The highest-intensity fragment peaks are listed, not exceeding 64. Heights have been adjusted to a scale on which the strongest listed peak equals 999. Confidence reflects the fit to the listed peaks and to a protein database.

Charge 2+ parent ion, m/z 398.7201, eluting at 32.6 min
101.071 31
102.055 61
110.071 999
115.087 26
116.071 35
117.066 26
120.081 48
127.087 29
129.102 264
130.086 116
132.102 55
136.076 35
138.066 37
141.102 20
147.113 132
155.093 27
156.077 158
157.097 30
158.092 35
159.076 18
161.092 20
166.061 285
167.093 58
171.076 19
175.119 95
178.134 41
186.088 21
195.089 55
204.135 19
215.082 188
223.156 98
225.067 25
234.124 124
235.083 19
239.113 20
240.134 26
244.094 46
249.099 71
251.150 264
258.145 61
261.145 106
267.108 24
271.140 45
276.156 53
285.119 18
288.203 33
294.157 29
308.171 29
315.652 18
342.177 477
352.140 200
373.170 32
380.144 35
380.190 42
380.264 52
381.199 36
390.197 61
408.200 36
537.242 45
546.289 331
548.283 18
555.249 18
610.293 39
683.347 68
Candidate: IHGVNEK
Probability correct: 0.99
Other possibilities: none
Elemental formula: C34H57N11O11 | Theoretical neutral mass: 795.4239 Da | Backbone bonds with an ion: 6 of 6 | Protein: N-fatty-acyl-amino acid synthase/hydrolase PM20D1 (PM20D1, Q6GTS8) | Taxon: Homo sapiens | Observed mass: 795.426 Da | Residues whose order the peaks leave open: none
Identified fragments: 102.055 is immonium E, 110.071 is immonium H, 129.102 is y1-H2O, 130.086 is y1-NH3, 147.113 is y1, 157.097 is internal GV, 167.093 is internal HG-CO, 195.089 is internal HG, 223.156 is a2, 244.094 is internal NE, 251.150 is b2, 258.145 is y2-H2O, 261.145 is b5 2+, 271.140 is internal GVN, 276.156 is y2, 294.157 is internal HGV, 308.171 is b3, 342.177 is y6 2+, 373.170 is y3-NH3, 390.197 is y3, 408.200 is internal HGVN, 546.289 is y5, 683.347 is y6

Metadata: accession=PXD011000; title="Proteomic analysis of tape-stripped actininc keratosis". Sample from Homo sapiens. Proteins were proteolysed with trypsin. The measurements used Q Exactive as the mass spectrometer and HCD for fragmentation.